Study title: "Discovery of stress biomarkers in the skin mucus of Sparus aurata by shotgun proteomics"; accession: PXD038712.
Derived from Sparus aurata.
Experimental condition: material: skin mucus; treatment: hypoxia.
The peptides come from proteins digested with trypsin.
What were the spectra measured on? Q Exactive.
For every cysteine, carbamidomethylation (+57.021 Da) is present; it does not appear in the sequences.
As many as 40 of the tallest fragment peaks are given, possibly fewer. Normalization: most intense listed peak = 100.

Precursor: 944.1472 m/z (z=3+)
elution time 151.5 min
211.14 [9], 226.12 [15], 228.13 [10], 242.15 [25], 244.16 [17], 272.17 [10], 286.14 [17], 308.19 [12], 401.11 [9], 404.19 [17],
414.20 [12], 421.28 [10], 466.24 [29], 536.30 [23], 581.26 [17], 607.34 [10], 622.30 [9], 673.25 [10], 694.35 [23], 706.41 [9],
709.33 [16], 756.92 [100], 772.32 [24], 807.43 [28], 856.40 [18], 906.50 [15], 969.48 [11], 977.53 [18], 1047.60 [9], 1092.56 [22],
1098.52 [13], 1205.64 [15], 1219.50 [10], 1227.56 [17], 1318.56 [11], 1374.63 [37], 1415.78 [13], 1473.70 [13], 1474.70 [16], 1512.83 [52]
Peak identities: {"211.14": "internal-PL", "226.12": "internal-PQ", "286.14": "internal-VGE", "308.19": "internal-PPL", "421.28": "internal-PPLL", "466.24": "y3", "536.30": "internal-PPLLD", "581.26": "y4", "607.34": "internal-PPLLDA", "673.25": "b6", "694.35": "y5", "756.92": "y13^2", "772.32": "b7", "807.43": "y6", "906.50": "y7", "977.53": "y8", "1092.56": "y9", "1205.64": "y10", "1219.50": "b11", "1318.56": "b12", "1415.78": "y12", "1512.83": "y13"}
Best candidate: SNDPQMVGENFVPPLLDAVLIDYQR (90%)
Formula: C126H196N32O40S
Explained intensity: 64%
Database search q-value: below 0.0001
Source protein: Exportin-1 (XPO1, A0A671VQ77)
Species: Sparus aurata
Neutral mass: 2829.420 Da